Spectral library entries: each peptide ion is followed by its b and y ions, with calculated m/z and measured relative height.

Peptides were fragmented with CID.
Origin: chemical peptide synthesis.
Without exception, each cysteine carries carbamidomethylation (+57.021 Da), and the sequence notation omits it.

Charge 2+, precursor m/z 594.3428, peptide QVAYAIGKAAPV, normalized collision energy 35
215.139	60	y2
228.134	3	b2
286.176	5	y3
299.171	4	b3
328.211	1	y7(2+)
357.213	1	y4
416.240	2	b8(2+)
445.261	7	y9(2+)
462.235	4	b4
480.779	1	y10(2+)
485.308	9	y5
487.277	6	b10(2+)
530.313	1	y11(2+)
533.272	6	b5
535.803	23	b11(2+)
542.330	34	y6
646.356	10	b6
655.414	15	y7
703.377	4	b7
726.451	16	y8
831.472	5	b8
889.514	8	y9
902.509	10	b9
960.551	14	y10
973.547	100	b10

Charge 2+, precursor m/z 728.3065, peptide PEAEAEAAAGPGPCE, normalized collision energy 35
227.103	1	b2
298.140	2	b3
405.144	2	y3
427.182	3	b4
462.165	1	y4
498.219	5	b5
559.218	25	y5
616.240	98	y6
627.262	23	b6
687.277	39	y7
698.299	28	b7
758.314	28	y8
769.336	39	b8
829.351	25	y9
840.373	100	b9
897.395	30	b10
958.393	4	y10
1029.431	3	y11
1051.469	3	b12
1158.473	1	y12
1308.552	2	b14

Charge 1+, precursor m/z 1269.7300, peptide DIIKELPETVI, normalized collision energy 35
470.297	4	b4
558.313	8	y5
599.340	17	b5
671.397	7	y6
712.424	57	b6
809.477	2	b7
928.535	11	y8
938.519	12	b8
1039.567	22	b9
1041.619	9	y9
1138.635	100	b10
1154.703	11	y10

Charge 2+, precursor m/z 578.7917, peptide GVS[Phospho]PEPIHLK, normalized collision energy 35
260.197	9	y2
324.096	35	b3
397.256	14	y3
417.248	94	y7(2+)
421.148	1	b4
500.747	65	y8(2+)
505.739	1	b9(2+)
510.340	2	y4
550.191	39	b5
607.393	65	y5
736.435	7	y6
760.328	3	b7
833.488	100	y7
897.387	9	b8
1000.486	6	y8
1010.471	13	b9

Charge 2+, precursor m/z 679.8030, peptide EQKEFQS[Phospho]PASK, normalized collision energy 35
234.145	10	y2
258.108	3	b2
305.182	2	y3
386.203	3	b3
402.235	78	y4
479.189	10	b7(2+)
515.246	10	b4
551.252	42	y9(2+)
569.233	47	y5
606.750	28	b10(2+)
615.282	24	y10(2+)
662.314	100	b5
697.292	2	y6
790.373	13	b6
844.360	26	y7
957.371	4	b7
973.403	26	y8
1101.498	9	y9
1125.461	5	b9
1212.493	4	b10
1229.556	1	y10